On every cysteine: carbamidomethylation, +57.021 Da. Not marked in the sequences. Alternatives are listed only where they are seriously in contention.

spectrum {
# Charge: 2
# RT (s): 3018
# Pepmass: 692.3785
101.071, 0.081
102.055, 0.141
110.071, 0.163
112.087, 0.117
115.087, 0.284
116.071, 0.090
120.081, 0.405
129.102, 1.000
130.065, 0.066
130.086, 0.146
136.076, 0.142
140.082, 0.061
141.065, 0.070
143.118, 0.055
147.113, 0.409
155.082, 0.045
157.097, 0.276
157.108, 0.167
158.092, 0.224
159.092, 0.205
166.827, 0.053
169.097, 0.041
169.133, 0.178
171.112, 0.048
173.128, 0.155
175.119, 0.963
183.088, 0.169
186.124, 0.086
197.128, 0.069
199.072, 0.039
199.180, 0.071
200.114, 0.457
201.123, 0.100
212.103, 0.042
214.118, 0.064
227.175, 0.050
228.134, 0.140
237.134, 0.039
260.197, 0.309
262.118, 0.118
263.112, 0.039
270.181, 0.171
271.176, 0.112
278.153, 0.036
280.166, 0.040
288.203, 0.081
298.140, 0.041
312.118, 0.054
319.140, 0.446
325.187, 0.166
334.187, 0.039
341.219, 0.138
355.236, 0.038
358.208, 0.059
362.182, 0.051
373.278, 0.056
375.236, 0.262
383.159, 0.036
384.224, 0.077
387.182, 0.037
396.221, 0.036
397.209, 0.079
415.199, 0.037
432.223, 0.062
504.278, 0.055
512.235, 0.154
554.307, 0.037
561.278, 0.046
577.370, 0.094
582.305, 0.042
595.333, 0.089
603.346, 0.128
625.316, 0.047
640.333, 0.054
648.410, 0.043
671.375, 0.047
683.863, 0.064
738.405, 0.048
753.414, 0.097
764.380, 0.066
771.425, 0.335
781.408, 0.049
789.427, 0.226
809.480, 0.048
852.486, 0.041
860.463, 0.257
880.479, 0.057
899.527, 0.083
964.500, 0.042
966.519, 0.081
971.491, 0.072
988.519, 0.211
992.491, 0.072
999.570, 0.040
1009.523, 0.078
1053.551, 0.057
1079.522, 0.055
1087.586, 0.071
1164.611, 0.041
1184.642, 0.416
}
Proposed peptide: [+43.0058]-RPVQAWVESLR [0.99]
Monoisotopic mass: 1382.7419 Da | Precursor mass error: +0.4 ppm | Bond coverage: 10 of 10 | Residues the ladder does not order: none
Assigned peaks:
y(1) 175.119
y(2) 288.203
y(3) 375.236
y(4) 504.278
y(5) 603.346
y(6) 789.427
y(7) 860.463
y(8) 988.519
y(9) 1087.586
y(10) 1184.642
b(1) 200.114
b(5) 595.333
b(6) 781.408
b(7) 880.479
b(8) 1009.523
y(1)-H2O 157.108
y(1)-NH3 158.092
y(2)-NH3 271.176
y(3)-NH3 358.208
y(8)-NH3 971.491
b(6)-NH3 764.380
b(8)-NH3 992.491
b(9)-NH3 1079.522
a(6) 753.414
a(7) 852.486
precursor-NH3²⁺ 683.863
int PVQ 325.187
int PVQA 396.221
int WVE 415.199
int PVQAW 582.305
imm(Q) 101.071
imm(E) 102.055
imm(R-NH3) 112.087
imm(W) 159.092

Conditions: Sample organism: Homo sapiens. Conditions of this sample: clinical group: histologically normal; time: adult; material: monocytes; extract: basic reversed-phase peptide fractionation; method: basic reversed-phase fractionation, LTQ Orbitrap Velos; fraction: 19. Enzyme used for proteolysis: trypsin. Fragmentation = HCD.